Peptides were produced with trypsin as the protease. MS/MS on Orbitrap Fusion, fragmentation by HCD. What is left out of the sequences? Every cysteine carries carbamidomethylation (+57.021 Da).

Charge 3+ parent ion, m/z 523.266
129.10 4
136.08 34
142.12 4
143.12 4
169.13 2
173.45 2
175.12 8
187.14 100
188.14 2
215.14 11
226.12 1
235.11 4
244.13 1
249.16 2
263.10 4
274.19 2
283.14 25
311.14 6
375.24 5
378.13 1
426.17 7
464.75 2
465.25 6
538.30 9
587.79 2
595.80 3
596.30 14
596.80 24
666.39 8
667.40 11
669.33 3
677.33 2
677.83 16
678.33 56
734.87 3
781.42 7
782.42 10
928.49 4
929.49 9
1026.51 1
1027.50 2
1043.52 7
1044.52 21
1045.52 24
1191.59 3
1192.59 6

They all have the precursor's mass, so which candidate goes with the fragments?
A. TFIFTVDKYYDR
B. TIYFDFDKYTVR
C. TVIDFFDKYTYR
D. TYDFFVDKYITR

It's B: TIYFDFDKYTVR.

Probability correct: 99%
Annotated peaks: 136.08 -> immonium Y, 175.12 -> y1+, 187.14 -> a2+, 215.14 -> b2+, 235.11 -> int(FD-CO), 244.13 -> int(DK), 263.10 -> int(FD), 274.19 -> y2+, 283.14 -> int(YF-CO), 311.14 -> int(YF), 375.24 -> y3+, 378.13 -> int(DFD), 426.17 -> int(YFD), 464.75 -> y7++, 538.30 -> y4+, 595.80 -> y9++, 666.39 -> y5+, 677.33 -> y10++, 781.42 -> y6+, 928.49 -> y7+, 1043.52 -> y8+